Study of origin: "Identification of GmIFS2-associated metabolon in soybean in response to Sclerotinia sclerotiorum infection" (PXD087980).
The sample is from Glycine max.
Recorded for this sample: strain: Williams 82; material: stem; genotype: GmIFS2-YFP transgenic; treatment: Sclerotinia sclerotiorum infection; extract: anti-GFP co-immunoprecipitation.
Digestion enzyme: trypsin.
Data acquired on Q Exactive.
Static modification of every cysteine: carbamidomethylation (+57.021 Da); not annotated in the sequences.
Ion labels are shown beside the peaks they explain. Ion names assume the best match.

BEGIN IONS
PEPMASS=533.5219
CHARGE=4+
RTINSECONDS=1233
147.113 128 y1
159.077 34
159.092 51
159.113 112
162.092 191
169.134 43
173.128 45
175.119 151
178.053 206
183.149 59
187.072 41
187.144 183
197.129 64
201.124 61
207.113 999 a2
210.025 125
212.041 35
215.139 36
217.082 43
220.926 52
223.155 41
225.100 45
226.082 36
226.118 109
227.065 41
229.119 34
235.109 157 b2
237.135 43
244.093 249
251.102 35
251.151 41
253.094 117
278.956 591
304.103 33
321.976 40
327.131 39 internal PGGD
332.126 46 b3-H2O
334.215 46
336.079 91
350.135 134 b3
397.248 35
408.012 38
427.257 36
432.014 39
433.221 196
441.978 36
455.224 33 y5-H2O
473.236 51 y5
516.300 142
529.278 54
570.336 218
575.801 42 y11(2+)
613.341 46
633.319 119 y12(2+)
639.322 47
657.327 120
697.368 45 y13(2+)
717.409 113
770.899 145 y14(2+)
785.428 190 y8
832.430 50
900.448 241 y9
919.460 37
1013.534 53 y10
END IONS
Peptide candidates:
- SFDQIFKDHLDGVRPGGDK - 99%
Modifications: none
Chemical formula: C94H143N27O30
Calculated mass: 2130.0494 Da
Error: +4.3 ppm
Intensity explained: 36%
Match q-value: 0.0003
Precursor neutral mass: 2130.058 Da
Order taken from the database: S1-F2, Q4-I5, G12-R14, P15-D18